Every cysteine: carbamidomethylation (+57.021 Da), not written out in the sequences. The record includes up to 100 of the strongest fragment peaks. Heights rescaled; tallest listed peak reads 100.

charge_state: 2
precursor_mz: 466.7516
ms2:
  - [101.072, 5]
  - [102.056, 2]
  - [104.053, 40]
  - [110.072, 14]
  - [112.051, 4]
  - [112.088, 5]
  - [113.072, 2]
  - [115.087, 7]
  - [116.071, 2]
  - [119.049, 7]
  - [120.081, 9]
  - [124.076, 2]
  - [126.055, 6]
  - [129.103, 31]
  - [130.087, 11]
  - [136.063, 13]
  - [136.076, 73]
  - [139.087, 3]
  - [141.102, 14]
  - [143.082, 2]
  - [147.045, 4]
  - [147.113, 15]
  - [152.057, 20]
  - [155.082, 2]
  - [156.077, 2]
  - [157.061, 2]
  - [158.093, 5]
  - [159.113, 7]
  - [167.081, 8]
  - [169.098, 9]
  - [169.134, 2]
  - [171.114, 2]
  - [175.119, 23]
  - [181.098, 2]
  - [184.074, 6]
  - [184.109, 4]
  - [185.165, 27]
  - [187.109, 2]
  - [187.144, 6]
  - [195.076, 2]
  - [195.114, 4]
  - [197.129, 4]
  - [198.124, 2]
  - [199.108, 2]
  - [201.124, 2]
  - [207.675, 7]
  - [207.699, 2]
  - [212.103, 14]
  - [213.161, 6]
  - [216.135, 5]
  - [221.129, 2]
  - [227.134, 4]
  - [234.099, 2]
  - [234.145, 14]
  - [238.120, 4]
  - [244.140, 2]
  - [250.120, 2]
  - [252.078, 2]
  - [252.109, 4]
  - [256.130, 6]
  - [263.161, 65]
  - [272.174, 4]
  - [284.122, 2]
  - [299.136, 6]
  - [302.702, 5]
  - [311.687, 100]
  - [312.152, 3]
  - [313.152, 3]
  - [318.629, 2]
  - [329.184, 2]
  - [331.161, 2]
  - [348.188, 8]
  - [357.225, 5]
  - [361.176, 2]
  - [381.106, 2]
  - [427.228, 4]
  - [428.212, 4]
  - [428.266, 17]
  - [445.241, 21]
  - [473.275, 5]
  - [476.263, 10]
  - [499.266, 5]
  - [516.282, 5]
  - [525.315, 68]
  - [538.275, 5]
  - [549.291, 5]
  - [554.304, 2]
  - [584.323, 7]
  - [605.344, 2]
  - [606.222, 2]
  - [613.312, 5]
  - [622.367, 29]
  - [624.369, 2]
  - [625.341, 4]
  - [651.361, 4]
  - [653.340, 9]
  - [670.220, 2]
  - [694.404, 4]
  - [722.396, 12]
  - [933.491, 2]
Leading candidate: LVPPALS[Phospho]R (prob. 0.99)
PTMs: phosphorylation on S7 | Molecular formula: C39H70N11O13P | Mass error: -0.6 ppm | Measured neutral mass: 931.489 Da | Order not fixed by the main ion series: L1-V2, P4-S7
Ions assigned: 311.687: y6-H3PO4^2; 525.315: y5-H3PO4; 263.161: y5-H3PO4^2; 622.367: y6-H3PO4; 185.165: a2; 175.119: y1; 428.266: y4-H3PO4; 213.161: b2; 158.093: y1-NH3; 357.225: y3-H3PO4; 112.088: immonium R-NH3; 312.152: y5^2; 244.140: y2-H3PO4

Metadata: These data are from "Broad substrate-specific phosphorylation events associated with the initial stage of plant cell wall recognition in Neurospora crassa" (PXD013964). organism=Neurospora crassa. Sample conditions: strain: FGSC 2489; genotype: wild type; medium: Vogel's salts, pre-grown on 2% sucrose; treatment: glucomannodextrins; dose: 2 mM; time: 2 minute; extract: IMAC phosphopeptide enrichment. For these measurements the instrument was Q Exactive.